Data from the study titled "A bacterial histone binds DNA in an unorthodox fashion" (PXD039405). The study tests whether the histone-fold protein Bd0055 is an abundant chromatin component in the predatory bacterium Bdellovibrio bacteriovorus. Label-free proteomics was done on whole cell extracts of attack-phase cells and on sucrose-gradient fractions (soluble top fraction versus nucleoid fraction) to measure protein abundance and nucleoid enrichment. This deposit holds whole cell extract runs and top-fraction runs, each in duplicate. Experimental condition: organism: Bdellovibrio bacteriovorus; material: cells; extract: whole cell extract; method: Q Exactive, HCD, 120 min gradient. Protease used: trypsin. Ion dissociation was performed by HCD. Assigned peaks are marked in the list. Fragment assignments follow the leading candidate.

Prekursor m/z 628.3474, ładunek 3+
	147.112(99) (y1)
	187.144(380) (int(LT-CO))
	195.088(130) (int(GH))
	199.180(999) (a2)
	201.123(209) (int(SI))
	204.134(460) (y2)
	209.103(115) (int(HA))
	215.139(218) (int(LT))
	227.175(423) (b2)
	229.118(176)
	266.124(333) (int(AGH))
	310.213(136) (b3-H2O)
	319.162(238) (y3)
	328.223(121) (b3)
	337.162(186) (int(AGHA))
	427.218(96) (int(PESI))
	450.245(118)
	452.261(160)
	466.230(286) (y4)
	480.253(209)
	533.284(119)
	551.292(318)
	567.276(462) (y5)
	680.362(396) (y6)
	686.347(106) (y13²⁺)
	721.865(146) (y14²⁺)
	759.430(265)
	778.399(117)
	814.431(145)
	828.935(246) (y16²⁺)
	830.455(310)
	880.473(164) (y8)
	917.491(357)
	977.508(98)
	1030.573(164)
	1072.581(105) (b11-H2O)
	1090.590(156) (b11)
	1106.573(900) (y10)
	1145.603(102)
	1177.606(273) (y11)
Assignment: LLTLAGHAPESILTFDGK (confidence 99%)
Calculated mass: 1882.0200 Da
Precursor error: +0.2 ppm
Source protein: MurD protein (murD, Q6MRM3)
Position in protein: 11-28
Precursor neutral mass: 1882.020 Da
Order not fixed by the main ion series: G6-H7, P9-E10